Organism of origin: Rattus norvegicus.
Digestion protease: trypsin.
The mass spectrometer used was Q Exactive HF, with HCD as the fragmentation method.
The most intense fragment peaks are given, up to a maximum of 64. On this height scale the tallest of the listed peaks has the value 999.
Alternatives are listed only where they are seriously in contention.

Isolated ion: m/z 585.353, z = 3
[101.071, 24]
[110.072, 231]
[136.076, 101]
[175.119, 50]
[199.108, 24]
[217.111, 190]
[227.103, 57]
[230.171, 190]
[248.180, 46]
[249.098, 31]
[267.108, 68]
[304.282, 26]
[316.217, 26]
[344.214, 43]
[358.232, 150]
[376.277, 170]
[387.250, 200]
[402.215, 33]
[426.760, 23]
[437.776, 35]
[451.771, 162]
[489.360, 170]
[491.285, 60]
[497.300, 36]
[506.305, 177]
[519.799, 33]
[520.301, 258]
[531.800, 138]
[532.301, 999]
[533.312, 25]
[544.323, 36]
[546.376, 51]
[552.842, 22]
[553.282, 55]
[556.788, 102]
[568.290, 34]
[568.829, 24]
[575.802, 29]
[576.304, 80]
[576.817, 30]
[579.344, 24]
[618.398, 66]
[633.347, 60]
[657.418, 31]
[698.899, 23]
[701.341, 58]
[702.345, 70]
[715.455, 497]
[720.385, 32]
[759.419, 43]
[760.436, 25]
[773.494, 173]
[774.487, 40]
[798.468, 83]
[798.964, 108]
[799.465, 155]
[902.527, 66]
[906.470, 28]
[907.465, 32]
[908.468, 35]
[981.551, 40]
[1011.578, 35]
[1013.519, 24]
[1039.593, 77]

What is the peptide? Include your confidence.
(tmt)-K(tmt)ADEHPELK(tmt) (prob. 0.99)

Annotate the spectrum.
imm H = 110.072, int(PE-CO) = 199.108, int(PE) = 227.103, whole tag = 230.171, int(EH-H2O) = 249.098, int(EH) = 267.108, y4^2 = 358.232, y1 = 376.277, b3^2 = 387.250, y5^2 = 426.760, b4^2 = 451.771, y2 = 489.360, y6^2 = 491.285, b5^2 = 520.301, b6^2 = 568.829, y8-NH3^2 = 575.802, p-H2O^3 = 579.344, y3 = 618.398, b7^2 = 633.347, y4 = 715.455, b3 = 773.494, b4 = 902.527, y6 = 981.551, b5 = 1039.593

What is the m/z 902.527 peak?
For m/z 902.527, the assignment is b4: the first 4 residues (KADE), charge 1+.

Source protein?
A-kinase anchor protein SPHKAP (Sphkap, P0C6C0), residues 987 to 995.